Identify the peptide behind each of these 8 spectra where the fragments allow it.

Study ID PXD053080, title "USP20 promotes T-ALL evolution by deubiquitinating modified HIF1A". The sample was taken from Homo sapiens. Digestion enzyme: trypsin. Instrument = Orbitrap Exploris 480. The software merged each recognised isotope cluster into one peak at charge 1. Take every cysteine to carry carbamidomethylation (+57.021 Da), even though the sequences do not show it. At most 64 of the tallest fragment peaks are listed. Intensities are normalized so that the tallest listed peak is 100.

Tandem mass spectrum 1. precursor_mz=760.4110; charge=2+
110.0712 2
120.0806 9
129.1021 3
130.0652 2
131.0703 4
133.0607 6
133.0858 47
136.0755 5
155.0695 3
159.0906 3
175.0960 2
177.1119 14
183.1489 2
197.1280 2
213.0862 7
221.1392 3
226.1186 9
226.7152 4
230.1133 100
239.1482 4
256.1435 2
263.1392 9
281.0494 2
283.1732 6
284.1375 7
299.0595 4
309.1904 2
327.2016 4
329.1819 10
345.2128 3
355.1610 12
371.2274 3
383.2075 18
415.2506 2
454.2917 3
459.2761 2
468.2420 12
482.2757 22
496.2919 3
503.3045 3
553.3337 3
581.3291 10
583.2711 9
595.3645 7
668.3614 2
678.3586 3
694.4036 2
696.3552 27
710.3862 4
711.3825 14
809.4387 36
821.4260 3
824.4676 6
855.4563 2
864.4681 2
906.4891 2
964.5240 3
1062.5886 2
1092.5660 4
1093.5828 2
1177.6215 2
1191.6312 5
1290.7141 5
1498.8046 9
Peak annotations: y1 +N (133.0607) | y2 +P (230.1133) | y3 +V (329.1819) | y6 +PWV (711.3825) | y7 +L (824.4676) | b5 (583.2711) | b6 +L (696.3552) | b7 +L (809.4387) | b8 +P (906.4891) | b9 +W (1092.5660) | b10 +V (1191.6312) | b11 +V (1290.7141) | y2-NH3 (213.0862) | y10-NH3 (1177.6215) | a6 (668.3614) | internal VP (197.1280) | internal PQ (226.1186) | internal PW-CO (256.1435) | internal PW (284.1375) | internal PQE (355.1610) | internal PWV (383.2075) | internal PQEL (468.2420) | internal PWVV (482.2757) | internal LPWV (496.2919) | internal PQELL (581.3291) | Imm-W (159.0906)
Assignment: LDPQELLPWVVPN
Reliability: 0.99
Monoisotopic mass: 1518.8082 Da; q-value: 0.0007; Precursor neutral mass: 1518.807 Da; Termini: one end was not made by the enzyme; Order taken from the database: L1-E5

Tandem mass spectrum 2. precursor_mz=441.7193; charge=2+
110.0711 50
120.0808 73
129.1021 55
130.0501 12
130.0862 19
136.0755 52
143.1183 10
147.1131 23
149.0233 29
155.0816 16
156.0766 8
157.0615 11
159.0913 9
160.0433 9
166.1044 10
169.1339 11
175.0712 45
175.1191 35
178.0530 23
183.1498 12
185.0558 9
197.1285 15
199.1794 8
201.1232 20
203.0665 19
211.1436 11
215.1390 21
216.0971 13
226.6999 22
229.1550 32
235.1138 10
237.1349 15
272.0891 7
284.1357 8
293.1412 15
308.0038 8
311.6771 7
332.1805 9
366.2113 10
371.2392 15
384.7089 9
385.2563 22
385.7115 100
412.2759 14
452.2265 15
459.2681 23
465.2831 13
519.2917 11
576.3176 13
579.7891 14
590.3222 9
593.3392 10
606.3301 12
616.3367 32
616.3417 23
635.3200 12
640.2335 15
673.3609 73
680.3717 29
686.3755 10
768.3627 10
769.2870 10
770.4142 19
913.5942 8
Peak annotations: y2 +PL (229.1550) | y3 +H (366.2113) | y4 +V (465.2831) | y5 +Q (593.3392) | y6 +S (680.3717) | b2 +DS (203.0665) | y2-H2O (211.1436) | y5-NH3 (576.3176) | y6-NH3^2 (332.1805) | b2-H2O (185.0558) | b3-H2O (272.0891) | a2 (175.0712) | Imm-H (110.0711)
Assignment: DSSQVHPL
Reliability: 0.90
Monoisotopic mass: 881.4243 Da; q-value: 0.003; Precursor neutral mass: 881.424 Da; Termini: one end was not made by the enzyme; Order taken from the database: D1-S2, P7-L8

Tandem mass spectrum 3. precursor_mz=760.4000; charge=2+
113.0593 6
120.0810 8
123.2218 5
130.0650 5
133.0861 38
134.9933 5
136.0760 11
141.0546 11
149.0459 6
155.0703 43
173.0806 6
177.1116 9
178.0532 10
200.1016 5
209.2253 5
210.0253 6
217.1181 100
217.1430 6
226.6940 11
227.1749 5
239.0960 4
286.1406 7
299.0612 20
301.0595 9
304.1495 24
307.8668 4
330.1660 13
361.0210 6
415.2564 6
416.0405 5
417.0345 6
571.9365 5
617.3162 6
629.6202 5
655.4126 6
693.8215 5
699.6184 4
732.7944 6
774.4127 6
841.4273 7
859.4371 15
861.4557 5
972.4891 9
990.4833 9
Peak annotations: y2 +PT (217.1181) | y3 +S (304.1495) | b3 +TDL (330.1660) | b6 +LSS (617.3162) | b8 +LE (859.4371) | b9 +M (990.4833) | y3-H2O (286.1406) | b8-H2O (841.4273)
Assignment: TDLLSSLEMILSPT
Reliability: 0.90
Monoisotopic mass: 1518.7851 Da; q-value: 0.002; Precursor neutral mass: 1518.785 Da; Termini: one end was not made by the enzyme; Order taken from the database: T1-L3, L4-S6, L7-E8, P13-T14

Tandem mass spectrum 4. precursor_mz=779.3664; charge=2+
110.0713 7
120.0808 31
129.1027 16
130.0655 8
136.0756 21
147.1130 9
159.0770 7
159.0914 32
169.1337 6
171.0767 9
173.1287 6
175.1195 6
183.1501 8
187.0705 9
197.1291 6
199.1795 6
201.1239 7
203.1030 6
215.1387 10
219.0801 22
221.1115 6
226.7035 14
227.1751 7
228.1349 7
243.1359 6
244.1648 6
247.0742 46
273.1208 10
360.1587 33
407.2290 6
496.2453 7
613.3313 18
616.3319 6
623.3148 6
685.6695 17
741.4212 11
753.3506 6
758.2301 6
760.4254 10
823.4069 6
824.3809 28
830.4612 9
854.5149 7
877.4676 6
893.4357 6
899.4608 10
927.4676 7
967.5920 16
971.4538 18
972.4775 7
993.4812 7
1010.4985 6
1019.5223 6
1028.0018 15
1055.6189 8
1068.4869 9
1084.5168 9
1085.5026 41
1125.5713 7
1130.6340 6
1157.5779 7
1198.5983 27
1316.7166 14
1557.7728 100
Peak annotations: y1 +K (147.1130) | y4 +N[+0.9840]SF (496.2453) | y6 +EQ (753.3506) | y7 +A (824.3809) | y8 +F (971.4538) | y9 +N (1085.5026) | y10 +L (1198.5983) | b2 +DM (247.0742) | b3 +I (360.1587) | y1-H2O (129.1027) | y9-NH3 (1068.4869) | a2 (219.0801) | Imm-F (120.0808)
Assignment: DMILNFAEQN[+0.9840]SFK
Reliability: 0.90
Monoisotopic mass: 1556.7181 Da; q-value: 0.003; Precursor neutral mass: 1556.718 Da; Order taken from the database: D1-M2, E8-Q9, N10-F12

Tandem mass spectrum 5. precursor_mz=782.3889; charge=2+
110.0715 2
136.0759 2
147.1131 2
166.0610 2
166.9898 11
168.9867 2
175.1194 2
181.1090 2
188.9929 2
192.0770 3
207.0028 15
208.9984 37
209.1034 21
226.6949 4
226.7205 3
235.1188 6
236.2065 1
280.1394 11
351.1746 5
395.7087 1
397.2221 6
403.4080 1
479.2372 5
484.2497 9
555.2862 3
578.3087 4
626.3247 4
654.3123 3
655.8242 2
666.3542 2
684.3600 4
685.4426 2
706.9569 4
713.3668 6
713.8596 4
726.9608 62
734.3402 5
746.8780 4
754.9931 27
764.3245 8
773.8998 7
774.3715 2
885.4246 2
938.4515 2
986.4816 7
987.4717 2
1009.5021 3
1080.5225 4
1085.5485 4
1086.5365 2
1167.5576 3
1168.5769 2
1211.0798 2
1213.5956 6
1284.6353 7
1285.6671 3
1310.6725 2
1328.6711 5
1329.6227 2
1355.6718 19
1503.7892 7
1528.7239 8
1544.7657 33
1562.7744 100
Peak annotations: y1 +K (147.1131) | y3 +P[+15.9949]H (397.2221) | y4 +S (484.2497) | y5 +A (555.2862) | y6 +A (626.3247) | y8 +CV (885.4246) | y9 +T (986.4816) | y10 +V (1085.5485) | y11 +Q (1213.5956) | y12 +A (1284.6353) | y13 +A (1355.6718) | y14^2 +H (746.8780) | b2 +AH (209.1034) | b3 +A (280.1394) | b4 +A (351.1746) | b5 +Q (479.2372) | b6 +V (578.3087) | b9 +TCV (938.4515) | b10 +A (1009.5021) | b11 +A (1080.5225) | b12 +S (1167.5576) | a2 (181.1090) | Imm-H (110.0715)
Assignment: AHAAQVTCVAASP[+15.9949]HK
Reliability: 0.50
Other candidates: AHAAQVTCVAASPH[+15.9949]K - 0.25
Precursor neutral mass: 1562.763 Da

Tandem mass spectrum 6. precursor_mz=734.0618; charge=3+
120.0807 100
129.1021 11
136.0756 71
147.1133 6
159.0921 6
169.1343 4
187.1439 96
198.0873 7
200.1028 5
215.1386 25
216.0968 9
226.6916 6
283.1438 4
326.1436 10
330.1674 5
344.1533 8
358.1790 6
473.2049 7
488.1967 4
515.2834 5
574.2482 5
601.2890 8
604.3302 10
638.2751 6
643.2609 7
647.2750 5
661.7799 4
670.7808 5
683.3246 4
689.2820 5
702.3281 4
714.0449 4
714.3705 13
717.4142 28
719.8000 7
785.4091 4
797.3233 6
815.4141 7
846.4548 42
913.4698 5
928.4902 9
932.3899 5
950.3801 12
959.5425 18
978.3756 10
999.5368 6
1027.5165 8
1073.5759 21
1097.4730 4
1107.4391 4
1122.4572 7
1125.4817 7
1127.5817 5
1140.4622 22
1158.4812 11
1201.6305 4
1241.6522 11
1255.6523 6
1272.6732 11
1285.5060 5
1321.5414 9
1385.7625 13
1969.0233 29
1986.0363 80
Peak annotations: y1 +K (147.1133) | y5 (604.3302) | y6 +L (717.4142) | y7 +E (846.4548) | y8 +L (959.5425) | y9 +N (1073.5759) | y10 +Q (1201.6305) | y11 +A (1272.6732) | y12 +I (1385.7625) | y17 (1986.0363) | b2 +TI (215.1386) | b3 +D (330.1674) | b6 +EDK (702.3281) | b7 +L (815.4141) | b8 +I (928.4902) | b9 +A (999.5368) | b10 +Q (1127.5817) | b11 +N (1241.6522) | b18^2 (1027.5165) | y1-H2O (129.1021) | y11-NH3 (1255.6523) | y17-NH3 (1969.0233) | a2 (187.1439) | internal AQ (200.1028) | internal DEDK (488.1967)
Assignment: TIDEDKLIAQNLELNETIK
Reliability: 0.99
Monoisotopic mass: 2199.1634 Da; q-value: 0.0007; Precursor neutral mass: 2199.164 Da; Termini: one end was not made by the enzyme; Order taken from the database: T1-I2, E4-K6, N15-I18

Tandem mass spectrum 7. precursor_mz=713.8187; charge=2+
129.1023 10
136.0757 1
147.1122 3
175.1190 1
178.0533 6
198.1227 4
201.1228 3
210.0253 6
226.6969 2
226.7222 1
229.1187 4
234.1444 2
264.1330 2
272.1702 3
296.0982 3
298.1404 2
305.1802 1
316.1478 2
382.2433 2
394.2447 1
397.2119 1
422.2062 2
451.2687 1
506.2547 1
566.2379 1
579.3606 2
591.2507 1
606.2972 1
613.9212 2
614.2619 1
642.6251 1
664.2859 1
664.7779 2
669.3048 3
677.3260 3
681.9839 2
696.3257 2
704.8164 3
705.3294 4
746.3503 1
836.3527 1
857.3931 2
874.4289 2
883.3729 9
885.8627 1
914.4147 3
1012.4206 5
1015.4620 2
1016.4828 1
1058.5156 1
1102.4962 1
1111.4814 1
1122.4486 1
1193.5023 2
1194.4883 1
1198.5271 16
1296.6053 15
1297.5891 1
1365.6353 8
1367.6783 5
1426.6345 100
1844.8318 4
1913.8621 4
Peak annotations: y1 +K (147.1122) | y2 +S (234.1444) | y3 +A (305.1802) | y8 (883.3729) | y9 +E (1012.4206) | y10 +V (1111.4814) | y11 +S (1198.5271) | y12^2 +E (664.2859) | b2 +VE (229.1187) | b3 +S (316.1478) | b8 (857.3931) | b10 +NE[+21.9819] (1122.4486) | b11 +A (1193.5023) | y1-H2O (129.1023) | y11-NH3^2 (591.2507) | b3-H2O (298.1404) | b4-H2O (397.2119) | a2 (201.1228) | parent-H2O^2 (704.8164) | parent (1426.6345)
Assignment: VESVEPSENEASK + a sodium ion in place of a proton (+21.982 Da) (site open)
Reliability: 0.90
Precursor neutral mass: 1425.623 Da

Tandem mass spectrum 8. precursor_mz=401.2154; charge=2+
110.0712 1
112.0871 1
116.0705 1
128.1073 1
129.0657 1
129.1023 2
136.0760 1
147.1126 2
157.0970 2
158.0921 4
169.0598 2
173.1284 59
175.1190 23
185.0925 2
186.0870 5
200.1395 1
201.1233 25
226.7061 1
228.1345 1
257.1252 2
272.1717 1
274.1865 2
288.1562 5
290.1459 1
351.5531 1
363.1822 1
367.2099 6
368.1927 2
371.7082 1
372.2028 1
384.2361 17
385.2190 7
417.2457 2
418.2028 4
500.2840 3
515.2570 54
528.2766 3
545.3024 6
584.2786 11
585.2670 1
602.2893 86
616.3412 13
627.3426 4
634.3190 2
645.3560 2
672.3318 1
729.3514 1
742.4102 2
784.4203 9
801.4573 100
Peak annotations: y1 +R (175.1190) | y3 +LE (417.2457) | y5 +GA (545.3024) | y6 +A (616.3412) | b2 +GQ (186.0870) | b3 +A (257.1252) | y5-NH3 (528.2766) | b2-NH3 (169.0598) | a2 (158.0921) | Imm-R-NH3 (112.0871)
Assignment: GQAGALER
Reliability: 0.55
Precursor neutral mass: 800.416 Da